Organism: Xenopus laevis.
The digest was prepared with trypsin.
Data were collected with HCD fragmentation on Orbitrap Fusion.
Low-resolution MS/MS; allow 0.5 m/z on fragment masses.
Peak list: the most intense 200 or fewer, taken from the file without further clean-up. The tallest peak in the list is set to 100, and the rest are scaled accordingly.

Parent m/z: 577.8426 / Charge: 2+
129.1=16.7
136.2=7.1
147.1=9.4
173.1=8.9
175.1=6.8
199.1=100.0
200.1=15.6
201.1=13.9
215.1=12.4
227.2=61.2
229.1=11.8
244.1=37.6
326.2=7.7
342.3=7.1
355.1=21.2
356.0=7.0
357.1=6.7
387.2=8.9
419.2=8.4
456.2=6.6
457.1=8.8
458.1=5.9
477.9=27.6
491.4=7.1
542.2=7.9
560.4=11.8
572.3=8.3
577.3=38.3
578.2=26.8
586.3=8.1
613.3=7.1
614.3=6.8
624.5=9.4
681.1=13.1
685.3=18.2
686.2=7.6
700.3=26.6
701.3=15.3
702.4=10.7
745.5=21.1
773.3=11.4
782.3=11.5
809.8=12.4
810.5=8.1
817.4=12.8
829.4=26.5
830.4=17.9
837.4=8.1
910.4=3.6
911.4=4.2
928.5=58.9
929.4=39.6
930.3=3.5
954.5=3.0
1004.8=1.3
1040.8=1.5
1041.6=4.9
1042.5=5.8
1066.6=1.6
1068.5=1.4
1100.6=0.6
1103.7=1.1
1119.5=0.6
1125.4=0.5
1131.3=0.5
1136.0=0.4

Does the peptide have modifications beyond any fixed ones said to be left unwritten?
No, none.

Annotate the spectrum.
129.1	y1-H2O+
147.1	y1+
199.1	a2+
227.2	b2+
244.1	y2+
326.2	b3+
700.3	y7+
701.3	y7+ iso1
829.4	y8+
830.4	y8+ iso1
910.4	y9-H2O+
928.5	y9+
929.4	y9+ iso1
1041.6	y10+

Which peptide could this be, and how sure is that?
IIVESAANIPK (0.99)